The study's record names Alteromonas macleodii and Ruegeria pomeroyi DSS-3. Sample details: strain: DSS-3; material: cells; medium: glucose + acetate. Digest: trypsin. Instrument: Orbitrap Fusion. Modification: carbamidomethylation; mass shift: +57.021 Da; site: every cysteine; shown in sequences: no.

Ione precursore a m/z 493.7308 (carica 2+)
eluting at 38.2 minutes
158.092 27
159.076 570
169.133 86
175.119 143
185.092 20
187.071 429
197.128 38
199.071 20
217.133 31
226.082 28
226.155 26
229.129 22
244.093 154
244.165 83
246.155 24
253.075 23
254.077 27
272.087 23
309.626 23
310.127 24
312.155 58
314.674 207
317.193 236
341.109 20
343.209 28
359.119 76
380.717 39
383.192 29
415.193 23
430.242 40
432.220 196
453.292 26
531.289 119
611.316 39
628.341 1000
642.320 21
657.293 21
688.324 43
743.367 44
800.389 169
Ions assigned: y1 +R 175.119 | y2 +A 246.155 | y3 +A 317.193 | y4 +D 432.220 | y5 +V 531.289 | y6 +P 628.341 | y6++ 314.674 | y7 +D 743.367 | y8 +G 800.389 | b2 +DA 187.071 | b3 +G 244.093 | b4 +D 359.119 | y1-NH3 158.092 | y2-NH3 229.129 | y4-NH3 415.193 | y6-NH3 611.316 | b3-H2O 226.082 | b4-H2O 341.109 | a2 159.076 | internal-PV-CO 169.133 | internal-PV 197.128 | internal-DPV 312.155 | internal-PVDA 383.192
Proposed peptide: DAGDPVDAAR 0.99
Mods: none
Calculated mass: 985.4465 Da
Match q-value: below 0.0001
From protein: Imidazole glycerol phosphate synthase subunit HisF (hisF, Q5LU99)
Residues: 28-37
Protein's organism: Ruegeria pomeroyi
Measured neutral mass: 985.447 Da
Residues whose order the peaks leave open: D1-A2